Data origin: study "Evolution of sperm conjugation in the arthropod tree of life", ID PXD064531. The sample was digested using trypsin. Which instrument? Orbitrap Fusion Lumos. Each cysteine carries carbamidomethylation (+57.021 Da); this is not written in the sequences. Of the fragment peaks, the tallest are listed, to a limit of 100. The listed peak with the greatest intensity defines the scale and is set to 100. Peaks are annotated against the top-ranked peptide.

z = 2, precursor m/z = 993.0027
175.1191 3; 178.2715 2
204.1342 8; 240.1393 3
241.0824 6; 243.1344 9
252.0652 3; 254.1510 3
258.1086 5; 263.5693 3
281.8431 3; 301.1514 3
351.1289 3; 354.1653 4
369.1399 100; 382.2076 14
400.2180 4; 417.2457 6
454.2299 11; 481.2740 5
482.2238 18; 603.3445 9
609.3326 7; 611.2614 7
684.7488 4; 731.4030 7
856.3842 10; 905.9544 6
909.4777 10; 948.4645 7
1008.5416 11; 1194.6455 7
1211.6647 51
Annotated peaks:
m/z 204.1342: y(2)
m/z 241.0824: b(2)
m/z 243.1344: LE internal
m/z 254.1510: PGV internal
m/z 258.1086: EQ internal
m/z 301.1514: SVN internal
m/z 351.1289: b(3)-18
m/z 369.1399: b(3)
m/z 382.2076: PGVQ internal
m/z 400.2180: y(4)-17
m/z 417.2457: y(4)
m/z 454.2299: a(4)
m/z 481.2740: PGVQV internal
m/z 482.2238: b(4)
m/z 603.3445: y(6)
m/z 609.3326: PGVQVQ internal
m/z 611.2614: b(5)
m/z 731.4030: y(7)
m/z 1194.6455: y(12)-17
m/z 1211.6647: y(12)
Peptide call: (pyro)-QEQLEYPGVQVQSVNVGK
Probability correct: 0.99
Molecular formula: C87H137N23O30 | Theoretical neutral mass: 1983.9902 Da | Mass error: +0.3 ppm | Intensity explained: 81% | Source protein: Hemocyanin/hexamerin middle domain-containing protein (g.40483, A0A1B6FND4) | Position in protein: 439-456